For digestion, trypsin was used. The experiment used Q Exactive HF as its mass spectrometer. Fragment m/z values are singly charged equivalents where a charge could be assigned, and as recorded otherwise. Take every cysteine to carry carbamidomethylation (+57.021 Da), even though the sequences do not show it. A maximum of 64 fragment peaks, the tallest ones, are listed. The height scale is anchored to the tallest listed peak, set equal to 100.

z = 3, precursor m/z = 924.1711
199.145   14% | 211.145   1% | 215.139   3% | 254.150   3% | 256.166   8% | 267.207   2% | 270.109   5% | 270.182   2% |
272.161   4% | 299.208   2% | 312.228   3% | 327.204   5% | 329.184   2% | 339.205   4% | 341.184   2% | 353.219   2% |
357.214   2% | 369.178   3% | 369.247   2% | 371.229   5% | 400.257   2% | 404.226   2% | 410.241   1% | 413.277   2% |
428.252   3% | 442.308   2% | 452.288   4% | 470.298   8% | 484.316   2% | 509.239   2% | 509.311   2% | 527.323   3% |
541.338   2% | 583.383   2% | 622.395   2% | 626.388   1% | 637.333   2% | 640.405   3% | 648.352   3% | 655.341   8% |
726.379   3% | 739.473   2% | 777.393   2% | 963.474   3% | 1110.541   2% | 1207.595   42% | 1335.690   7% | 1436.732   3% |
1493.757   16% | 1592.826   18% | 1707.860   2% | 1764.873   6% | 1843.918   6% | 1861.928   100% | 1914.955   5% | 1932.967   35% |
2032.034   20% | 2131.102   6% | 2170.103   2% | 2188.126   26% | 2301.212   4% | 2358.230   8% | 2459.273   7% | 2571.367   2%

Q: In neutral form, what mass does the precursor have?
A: First m/z − 1.00728, then × 3: 2769.491 Da.

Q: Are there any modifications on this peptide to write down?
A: No modifications to list.

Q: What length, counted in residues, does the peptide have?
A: Residue count: 27.

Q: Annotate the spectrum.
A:
  404.226 y4
  648.352 y6
  777.393 y7
  963.474 y8
  1110.541 y9
  1207.595 y10
  1335.690 y11
  1436.732 y12
  1493.757 y13
  1592.826 y14
  1707.860 y15
  1764.873 y16
  1861.928 y17
  1932.967 y18
  2032.034 y19
  2131.102 y20
  2188.126 y21
  2301.212 y22
  2358.230 y23
  2459.273 y24
  199.145 b2
  312.228 b3
  413.277 b4
  470.298 b5
  583.383 b6
  640.405 b7
  739.473 b8
  1843.918 y17-H2O
  1914.955 y18-H2O
  2170.103 y21-H2O
  452.288 b5-H2O
  622.395 b7-H2O
  215.139 int IT
  254.150 int ITG-H2O
  256.166 int GVV
  270.109 int PGD
  270.182 int IGV
  272.161 int ITG
  327.204 int TKP
  329.184 int TGIG
  369.178 int PGDV
  369.247 int IGVV
  371.229 int VITG

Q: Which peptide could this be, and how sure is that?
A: VVITGIGVVAPGDVGTKPFWEMLTAGR
ID confidence: near certain

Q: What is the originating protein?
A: Actinorhodin polyketide putative beta-ketoacyl synthase 1 (SRIMR7_02395, A0ABY3YSM3), residues 10 to 36.

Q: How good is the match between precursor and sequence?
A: Calculated m/z: 924.1702; error: +1.0 ppm.

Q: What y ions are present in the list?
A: y4, y6, y7, y8, y9, y10, y11, y12, y13, y14, y15, y16, y17, y18, y19, y20, y21, y22, y23 and y24.